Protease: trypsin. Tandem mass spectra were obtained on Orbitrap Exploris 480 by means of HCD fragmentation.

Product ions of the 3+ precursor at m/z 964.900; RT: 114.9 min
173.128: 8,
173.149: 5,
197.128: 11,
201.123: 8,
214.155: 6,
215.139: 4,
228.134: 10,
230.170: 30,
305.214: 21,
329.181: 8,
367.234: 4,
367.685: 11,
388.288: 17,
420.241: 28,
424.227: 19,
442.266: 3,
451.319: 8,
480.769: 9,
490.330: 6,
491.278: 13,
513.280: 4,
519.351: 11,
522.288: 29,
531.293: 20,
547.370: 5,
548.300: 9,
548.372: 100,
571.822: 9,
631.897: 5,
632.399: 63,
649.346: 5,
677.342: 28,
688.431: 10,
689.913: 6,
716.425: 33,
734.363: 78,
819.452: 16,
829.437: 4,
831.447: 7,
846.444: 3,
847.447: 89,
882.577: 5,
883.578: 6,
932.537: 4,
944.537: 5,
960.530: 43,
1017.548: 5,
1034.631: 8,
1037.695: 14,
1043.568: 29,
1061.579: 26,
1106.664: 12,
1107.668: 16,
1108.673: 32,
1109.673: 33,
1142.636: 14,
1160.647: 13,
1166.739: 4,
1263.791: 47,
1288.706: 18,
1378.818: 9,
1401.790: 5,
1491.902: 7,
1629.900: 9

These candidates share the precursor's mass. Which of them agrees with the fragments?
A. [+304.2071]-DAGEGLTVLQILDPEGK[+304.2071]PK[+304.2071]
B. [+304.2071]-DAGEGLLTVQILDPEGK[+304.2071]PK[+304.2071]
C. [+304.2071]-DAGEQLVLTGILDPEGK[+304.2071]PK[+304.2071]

B, i.e. [+304.2071]-DAGEGLLTVQILDPEGK[+304.2071]PK[+304.2071]. b and y ions with a match: 21 for A, 23 for B and 19 for C.

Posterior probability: 0.99
Assignments: 173.128 (internal TV-CO) | 197.128 (internal LT-H2O) | 201.123 (internal TV) | 215.139 (internal LT) | 228.134 (internal VQ) | 305.214 (tag ion) | 329.181 (internal TVQ) | 420.241 (b1+) | 442.266 (internal LTVQ) | 451.319 (y1+) | 490.330 (internal GK[+304.2071]) | 491.278 (b2+) | 519.351 (y4++) | 548.300 (b3+) | 548.372 (y2+) | 632.399 (y6++) | 649.346 (a4+) | 677.342 (b4+) | 689.913 (y7++) | 716.425 (internal PEGK[+304.2071]) | 734.363 (b5+) | 819.452 (a6+) | 829.437 (b6-H2O+) | 847.447 (b6+) | 932.537 (a7+) | 960.530 (b7+) | 1037.695 (y4+) | 1043.568 (b8-H2O+) | 1061.579 (b8+) | 1108.673 (y15++) | 1142.636 (b9-H2O+) | 1160.647 (b9+) | 1166.739 (y5+) | 1263.791 (y6+) | 1288.706 (b10+) | 1378.818 (y7+) | 1401.790 (b11+) | 1491.902 (y8+) | 1629.900 (b13+)